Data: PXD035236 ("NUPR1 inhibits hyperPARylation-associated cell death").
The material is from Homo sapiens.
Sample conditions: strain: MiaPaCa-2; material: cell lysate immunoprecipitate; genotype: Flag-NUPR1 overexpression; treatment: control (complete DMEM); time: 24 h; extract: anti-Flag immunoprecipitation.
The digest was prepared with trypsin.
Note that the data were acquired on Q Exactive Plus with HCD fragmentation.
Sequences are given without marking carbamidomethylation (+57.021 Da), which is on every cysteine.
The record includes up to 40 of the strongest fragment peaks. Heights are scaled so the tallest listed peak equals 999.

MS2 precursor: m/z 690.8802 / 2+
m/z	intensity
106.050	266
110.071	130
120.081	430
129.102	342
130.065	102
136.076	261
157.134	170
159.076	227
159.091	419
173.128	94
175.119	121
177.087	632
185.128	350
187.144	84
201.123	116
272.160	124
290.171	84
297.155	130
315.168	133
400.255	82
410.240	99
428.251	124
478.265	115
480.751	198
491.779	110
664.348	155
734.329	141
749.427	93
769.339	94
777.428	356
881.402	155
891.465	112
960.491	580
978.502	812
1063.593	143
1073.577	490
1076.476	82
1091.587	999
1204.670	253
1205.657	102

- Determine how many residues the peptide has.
  13 residues in total.

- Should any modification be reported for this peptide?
  None.

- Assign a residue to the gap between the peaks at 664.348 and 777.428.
  Observed difference: 113.080. Matching residue: leucine or isoleucine (L/I). Residue mass: 113.084.

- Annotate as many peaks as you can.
  106.05 [y1], 177.09 [y2], 290.17 [y3], 478.27 [b4], 664.35 [b5], 777.43 [b6], 891.47 [b8], 978.50 [b9], 1091.59 [b10], 1204.67 [b11], 159.08 [y2-H2O], 272.16 [y3-H2O], 960.49 [b9-H2O], 480.75 [b9-H2O++], 1073.58 [b10-H2O], 1063.59 [a10], 157.13 [internal LA-CO], 173.13 [internal SI-CO], 185.13 [internal LA], 201.12 [internal SI], 315.17 [internal IGGS], 136.08 [imm. Y], 159.09 [imm. W]

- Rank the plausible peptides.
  {"KYSVWIGGSILAS": "high"}